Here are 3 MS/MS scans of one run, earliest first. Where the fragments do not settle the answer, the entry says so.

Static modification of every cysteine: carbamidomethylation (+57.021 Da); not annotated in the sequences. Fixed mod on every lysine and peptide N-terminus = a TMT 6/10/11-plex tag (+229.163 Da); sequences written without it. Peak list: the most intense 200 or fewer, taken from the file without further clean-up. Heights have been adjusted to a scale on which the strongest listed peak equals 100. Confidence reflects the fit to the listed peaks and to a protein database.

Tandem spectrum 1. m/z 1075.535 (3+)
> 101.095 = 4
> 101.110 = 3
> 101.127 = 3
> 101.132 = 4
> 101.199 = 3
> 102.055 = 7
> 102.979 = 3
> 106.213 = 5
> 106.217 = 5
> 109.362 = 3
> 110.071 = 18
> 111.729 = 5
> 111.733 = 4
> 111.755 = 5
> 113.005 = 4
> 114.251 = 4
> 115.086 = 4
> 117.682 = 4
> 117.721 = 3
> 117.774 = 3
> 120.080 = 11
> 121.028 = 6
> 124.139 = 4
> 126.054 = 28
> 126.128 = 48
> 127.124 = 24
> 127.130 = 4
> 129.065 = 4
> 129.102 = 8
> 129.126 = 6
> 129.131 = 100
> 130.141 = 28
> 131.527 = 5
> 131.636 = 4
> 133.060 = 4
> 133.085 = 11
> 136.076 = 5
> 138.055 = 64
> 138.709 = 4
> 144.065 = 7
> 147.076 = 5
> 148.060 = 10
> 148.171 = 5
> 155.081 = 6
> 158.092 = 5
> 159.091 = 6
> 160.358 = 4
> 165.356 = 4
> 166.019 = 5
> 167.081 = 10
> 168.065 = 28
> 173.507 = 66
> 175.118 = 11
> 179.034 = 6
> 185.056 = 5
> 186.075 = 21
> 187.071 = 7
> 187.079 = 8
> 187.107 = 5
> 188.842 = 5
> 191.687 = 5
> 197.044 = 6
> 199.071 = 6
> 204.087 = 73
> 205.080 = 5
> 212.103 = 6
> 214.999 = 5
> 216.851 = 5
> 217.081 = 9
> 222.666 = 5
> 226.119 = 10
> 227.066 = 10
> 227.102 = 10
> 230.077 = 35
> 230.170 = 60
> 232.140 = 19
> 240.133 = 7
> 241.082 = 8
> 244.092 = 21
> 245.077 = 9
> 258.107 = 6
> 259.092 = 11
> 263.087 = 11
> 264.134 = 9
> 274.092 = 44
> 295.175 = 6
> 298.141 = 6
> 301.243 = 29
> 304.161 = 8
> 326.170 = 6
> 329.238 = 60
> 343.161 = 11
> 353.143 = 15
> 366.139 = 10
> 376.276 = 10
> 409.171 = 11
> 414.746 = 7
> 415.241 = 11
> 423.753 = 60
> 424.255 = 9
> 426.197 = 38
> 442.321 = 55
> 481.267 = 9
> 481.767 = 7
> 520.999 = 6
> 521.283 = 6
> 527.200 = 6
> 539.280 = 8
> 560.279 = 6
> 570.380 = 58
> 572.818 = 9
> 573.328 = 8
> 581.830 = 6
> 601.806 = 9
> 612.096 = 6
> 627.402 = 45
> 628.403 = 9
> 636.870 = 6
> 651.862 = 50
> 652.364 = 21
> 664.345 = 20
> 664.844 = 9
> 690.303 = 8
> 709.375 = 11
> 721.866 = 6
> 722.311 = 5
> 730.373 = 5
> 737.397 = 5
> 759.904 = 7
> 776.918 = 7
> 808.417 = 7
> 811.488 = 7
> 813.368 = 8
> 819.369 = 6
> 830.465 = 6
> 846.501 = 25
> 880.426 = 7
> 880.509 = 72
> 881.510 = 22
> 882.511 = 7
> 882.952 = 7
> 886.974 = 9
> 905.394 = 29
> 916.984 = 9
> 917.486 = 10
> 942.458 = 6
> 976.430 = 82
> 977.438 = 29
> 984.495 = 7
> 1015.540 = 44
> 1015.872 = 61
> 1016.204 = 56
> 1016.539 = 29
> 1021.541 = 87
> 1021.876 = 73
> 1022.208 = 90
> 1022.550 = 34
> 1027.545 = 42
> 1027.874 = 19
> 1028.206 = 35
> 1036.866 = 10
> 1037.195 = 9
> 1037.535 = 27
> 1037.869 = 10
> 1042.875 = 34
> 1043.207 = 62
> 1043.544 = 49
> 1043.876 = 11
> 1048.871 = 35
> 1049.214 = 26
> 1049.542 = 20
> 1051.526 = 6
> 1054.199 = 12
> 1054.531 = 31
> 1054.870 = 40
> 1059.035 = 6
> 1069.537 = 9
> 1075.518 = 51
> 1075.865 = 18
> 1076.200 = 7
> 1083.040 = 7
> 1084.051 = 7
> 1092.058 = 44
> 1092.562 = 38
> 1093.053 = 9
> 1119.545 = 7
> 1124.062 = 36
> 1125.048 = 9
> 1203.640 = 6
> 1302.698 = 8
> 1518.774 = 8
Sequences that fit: {"VIQGPSS[Phospho]PQGEAM[Oxidation]VTDVLEDQKEGR": 0.90}
Calculated mass: 3223.5838 Da; Protein's organism: Homo sapiens; Order not fixed by the main ion series: P5-S6, P8-A12, M13-V14, L18-E19, Q21-E23
Assignments:
  102.055 immonium E
  126.128 reporter
  127.124 reporter
  127.130 reporter
  129.126 reporter
  129.131 reporter
  130.141 reporter
  158.092 y1-17
  175.118 y1
  230.170 whole tag
  232.140 y2
  258.107 internal GEA
  301.243 a1
  329.238 b1
  414.746 y5-18^2
  415.241 y5-17^2
  423.753 y5^2
  424.255 y5^2 M+1
  442.321 b2
  481.267 y6^2
  481.767 y6^2 M+1
  570.380 b3
  627.402 b4
  628.403 b4 M+1
  651.862 y9^2
  652.364 y9^2 M+1
  709.375 y10^2
  759.904 y11^2
  811.488 b6
  846.501 y5
  880.509 b7-98
  881.510 b7-98 M+1
  882.511 b7-98 M+2
  882.952 y13^2
  1042.875 parent-98^3
  1043.207 parent-98^3 M+1
  1043.544 parent-98^3 M+2
  1043.876 parent-98^3 M+3
  1054.199 parent-64^3
  1054.531 parent-64^3 M+1
  1054.870 parent-64^3 M+2
  1069.537 parent-18^3
  1092.058 y18-64^2
  1092.562 y18-64^2 M+1
  1124.062 y18^2
  1203.640 y8

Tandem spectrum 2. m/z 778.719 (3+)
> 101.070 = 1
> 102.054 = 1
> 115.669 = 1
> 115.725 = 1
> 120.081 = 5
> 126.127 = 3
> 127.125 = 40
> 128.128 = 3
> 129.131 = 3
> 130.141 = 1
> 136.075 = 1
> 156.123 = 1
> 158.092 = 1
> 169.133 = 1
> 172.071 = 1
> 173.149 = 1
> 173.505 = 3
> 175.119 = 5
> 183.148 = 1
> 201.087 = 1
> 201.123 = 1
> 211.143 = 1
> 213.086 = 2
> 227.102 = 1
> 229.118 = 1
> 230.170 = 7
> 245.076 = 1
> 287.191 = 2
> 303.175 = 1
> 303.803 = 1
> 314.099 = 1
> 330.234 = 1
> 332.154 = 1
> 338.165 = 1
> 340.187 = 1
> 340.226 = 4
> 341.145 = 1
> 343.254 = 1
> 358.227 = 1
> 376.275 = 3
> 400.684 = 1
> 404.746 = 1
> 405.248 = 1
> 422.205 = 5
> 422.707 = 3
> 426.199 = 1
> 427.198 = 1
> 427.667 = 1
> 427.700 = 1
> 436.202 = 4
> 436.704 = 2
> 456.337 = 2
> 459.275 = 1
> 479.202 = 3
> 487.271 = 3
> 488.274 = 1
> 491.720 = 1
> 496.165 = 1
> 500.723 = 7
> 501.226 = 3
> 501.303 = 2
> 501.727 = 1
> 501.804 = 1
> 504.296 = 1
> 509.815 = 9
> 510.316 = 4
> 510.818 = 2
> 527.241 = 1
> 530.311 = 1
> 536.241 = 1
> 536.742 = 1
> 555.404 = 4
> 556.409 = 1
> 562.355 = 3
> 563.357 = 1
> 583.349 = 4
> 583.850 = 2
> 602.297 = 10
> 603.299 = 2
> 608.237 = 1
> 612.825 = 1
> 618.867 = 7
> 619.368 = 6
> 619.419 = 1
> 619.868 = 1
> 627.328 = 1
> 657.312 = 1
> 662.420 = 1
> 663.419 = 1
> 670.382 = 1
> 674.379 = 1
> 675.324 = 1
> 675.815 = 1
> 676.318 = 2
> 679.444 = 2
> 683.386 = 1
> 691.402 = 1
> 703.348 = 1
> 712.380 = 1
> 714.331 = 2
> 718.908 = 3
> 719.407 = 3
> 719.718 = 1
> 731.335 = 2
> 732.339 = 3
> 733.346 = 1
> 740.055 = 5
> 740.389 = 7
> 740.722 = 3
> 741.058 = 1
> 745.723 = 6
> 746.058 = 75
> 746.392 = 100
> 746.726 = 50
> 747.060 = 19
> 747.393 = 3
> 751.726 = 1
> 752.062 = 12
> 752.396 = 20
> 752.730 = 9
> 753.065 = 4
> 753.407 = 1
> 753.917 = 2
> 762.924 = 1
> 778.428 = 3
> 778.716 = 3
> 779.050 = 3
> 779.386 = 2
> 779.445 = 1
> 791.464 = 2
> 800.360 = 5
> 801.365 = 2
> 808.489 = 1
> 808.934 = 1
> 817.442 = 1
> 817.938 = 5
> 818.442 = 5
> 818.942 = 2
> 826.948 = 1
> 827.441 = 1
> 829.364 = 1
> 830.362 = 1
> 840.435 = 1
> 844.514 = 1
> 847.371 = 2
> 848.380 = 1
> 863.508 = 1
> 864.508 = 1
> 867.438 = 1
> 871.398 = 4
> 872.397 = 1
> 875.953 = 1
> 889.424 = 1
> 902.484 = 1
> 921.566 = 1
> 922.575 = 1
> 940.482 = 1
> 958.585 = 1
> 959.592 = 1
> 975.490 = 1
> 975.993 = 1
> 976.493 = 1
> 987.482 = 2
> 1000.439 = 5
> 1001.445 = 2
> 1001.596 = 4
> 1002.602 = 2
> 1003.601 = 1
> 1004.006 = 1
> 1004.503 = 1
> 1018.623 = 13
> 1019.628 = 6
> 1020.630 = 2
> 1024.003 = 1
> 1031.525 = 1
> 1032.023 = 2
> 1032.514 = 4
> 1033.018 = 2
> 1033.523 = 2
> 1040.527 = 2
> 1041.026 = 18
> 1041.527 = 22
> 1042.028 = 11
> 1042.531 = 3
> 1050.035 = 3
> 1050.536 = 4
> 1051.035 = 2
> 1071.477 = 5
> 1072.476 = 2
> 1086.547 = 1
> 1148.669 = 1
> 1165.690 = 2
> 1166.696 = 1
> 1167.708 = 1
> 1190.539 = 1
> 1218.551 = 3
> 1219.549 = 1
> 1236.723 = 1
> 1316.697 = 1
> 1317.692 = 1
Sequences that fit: {"GAEDES[Phospho]AEAFPLEFKR": 0.99}
Calculated mass: 2333.1346 Da; Protein's organism: Homo sapiens; Order not fixed by the main ion series: F14-K15
Assignments:
  102.054 immonium E
  120.081 immonium F
  126.127 reporter
  127.125 reporter
  128.128 reporter
  129.131 reporter
  130.141 reporter
  158.092 y1-17
  175.119 y1
  183.148 internal PL-28
  201.087 internal AE
  211.143 internal PL
  230.170 whole tag
  245.076 internal ED
  287.191 b1
  330.234 a2
  340.187 internal PLE
  340.226 y3^2
  358.227 b2
  404.746 y4^2
  459.275 a3
  487.271 b3
  488.274 b3 M+1
  501.303 y6-17^2
  501.804 y6-17^2 M+1
  509.815 y6^2
  510.316 y6^2 M+1
  510.818 y6^2 M+2
  583.349 y7^2
  583.850 y7^2 M+1
  602.297 b4
  603.299 b4 M+1
  618.867 y8^2
  619.368 y8^2 M+1
  619.868 y8^2 M+2
  662.420 y3-17
  663.419 y3-17 M+1
  674.379 y9-18^2
  679.444 y3
  683.386 y9^2
  703.348 a5
  718.908 y10^2
  719.407 y10^2 M+1
  731.335 b5
  746.058 parent-98^3
  746.392 parent-98^3 M+1
  746.726 parent-98^3 M+2
  747.060 parent-98^3 M+3
  778.716 parent^3
  779.050 parent^3 M+1
  779.386 parent^3 M+2
  791.464 y4-17
  800.360 b6-98
  801.365 b6-98 M+1
  808.489 y4
  817.938 y12-98^2
  818.442 y12-98^2 M+1
  818.942 y12-98^2 M+2
  844.514 internal PLEFK
  871.398 b7-98
  872.397 b7-98 M+1
  921.566 y5
  922.575 y5 M+1
  975.490 y15-98^2
  975.993 y15-98^2 M+1
  976.493 y15-98^2 M+2
  1000.439 b8-98
  1001.445 b8-98 M+1
  1001.596 y6-17
  1002.602 y6-17 M+1
  1003.601 y6-17 M+2
  1018.623 y6
  1019.628 y6 M+1
  1020.630 y6 M+2
  1031.525 b15-98^2
  1071.477 b9-98
  1072.476 b9-98 M+1
  1148.669 y7-17
  1165.690 y7
  1166.696 y7 M+1
  1167.708 y7 M+2
  1218.551 b10-98
  1219.549 b10-98 M+1
  1236.723 y8

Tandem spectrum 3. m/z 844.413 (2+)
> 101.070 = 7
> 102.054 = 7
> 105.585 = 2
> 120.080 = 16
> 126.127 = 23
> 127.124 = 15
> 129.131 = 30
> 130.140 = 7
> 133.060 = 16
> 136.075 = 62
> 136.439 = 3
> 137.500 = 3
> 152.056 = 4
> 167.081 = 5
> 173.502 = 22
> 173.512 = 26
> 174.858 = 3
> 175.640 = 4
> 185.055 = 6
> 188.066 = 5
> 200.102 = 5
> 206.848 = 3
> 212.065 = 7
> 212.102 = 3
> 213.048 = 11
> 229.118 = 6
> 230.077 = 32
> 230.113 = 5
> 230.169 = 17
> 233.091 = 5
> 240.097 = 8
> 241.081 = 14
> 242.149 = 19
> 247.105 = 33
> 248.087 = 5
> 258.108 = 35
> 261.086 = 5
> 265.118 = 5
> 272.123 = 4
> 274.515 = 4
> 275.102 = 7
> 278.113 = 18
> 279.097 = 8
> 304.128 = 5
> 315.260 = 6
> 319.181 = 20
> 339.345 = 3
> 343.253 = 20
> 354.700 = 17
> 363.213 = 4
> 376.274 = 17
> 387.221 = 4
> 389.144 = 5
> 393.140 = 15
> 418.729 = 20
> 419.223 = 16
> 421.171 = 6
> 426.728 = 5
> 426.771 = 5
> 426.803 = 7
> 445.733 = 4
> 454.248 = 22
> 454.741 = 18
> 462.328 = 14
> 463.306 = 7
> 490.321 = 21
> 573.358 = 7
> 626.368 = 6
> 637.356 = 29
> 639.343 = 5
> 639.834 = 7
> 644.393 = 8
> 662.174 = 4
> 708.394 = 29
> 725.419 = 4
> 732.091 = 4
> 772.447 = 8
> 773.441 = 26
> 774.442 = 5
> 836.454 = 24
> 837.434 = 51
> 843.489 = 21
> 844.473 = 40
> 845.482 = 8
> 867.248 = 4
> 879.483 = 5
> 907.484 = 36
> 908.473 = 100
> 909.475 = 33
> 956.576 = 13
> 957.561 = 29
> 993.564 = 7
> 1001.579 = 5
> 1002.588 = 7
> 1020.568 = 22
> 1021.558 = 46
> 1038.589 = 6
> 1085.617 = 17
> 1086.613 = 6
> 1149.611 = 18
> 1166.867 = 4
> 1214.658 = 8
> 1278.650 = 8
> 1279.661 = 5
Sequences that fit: {"LFM[Oxidation]AQ[Deamidated]ALQEYNN": 0.70, "LFM[Oxidation]AQALQ[Deamidated]EYNN": 0.25}
Same sequence; the site is what is uncertain.
Protein's organism: Homo sapiens
Assignments for the first candidate:
  101.070 immonium Q
  102.054 immonium E
  120.080 immonium F
  126.127 reporter
  127.124 reporter
  129.131 reporter
  130.140 reporter
  133.060 y1
  136.075 immonium Y
  230.077 y2-17
  230.113 internal QE-28
  230.169 whole tag
  240.097 internal QE-18
  242.149 internal LQ
  247.105 y2
  258.108 internal QE
  272.123 internal AQ[Deamidated]A
  278.113 internal YN
  315.260 a1
  343.253 b1
  393.140 y3-17
  421.171 internal QEY
  462.328 a2
  490.321 b2
  573.358 b3-64
  637.356 b3
  644.393 b4-64
  708.394 b4
  773.441 b5-64
  774.442 b5-64 M+1
  837.434 b5
  844.473 b6-64
  845.482 b6-64 M+1
  908.473 b6
  909.475 b6 M+1
  957.561 b7-64
  993.564 a7
  1021.558 b7
  1085.617 b8-64
  1086.613 b8-64 M+1
  1149.611 b8
  1214.658 b9-64
  1278.650 b9
  1279.661 b9 M+1

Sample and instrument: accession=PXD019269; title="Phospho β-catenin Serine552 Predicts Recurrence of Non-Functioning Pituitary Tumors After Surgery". The sample originates from Homo sapiens. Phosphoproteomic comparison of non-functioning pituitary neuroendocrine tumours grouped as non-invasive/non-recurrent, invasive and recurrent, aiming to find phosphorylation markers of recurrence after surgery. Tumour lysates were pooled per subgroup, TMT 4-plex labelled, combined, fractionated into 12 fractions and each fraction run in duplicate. Experimental condition: material: pituitary tumour tissue; clinical group: non-functioning pituitary tumour; extract: TiO2 phosphopeptide enrichment; tmt channels: non-invasive/non-recurrent (126), invasive (127, 129), recurrent (130); fraction: bRPLC fraction 11. Enzymatic digestion was performed using trypsin. Run on LTQ Orbitrap, fragmented with HCD.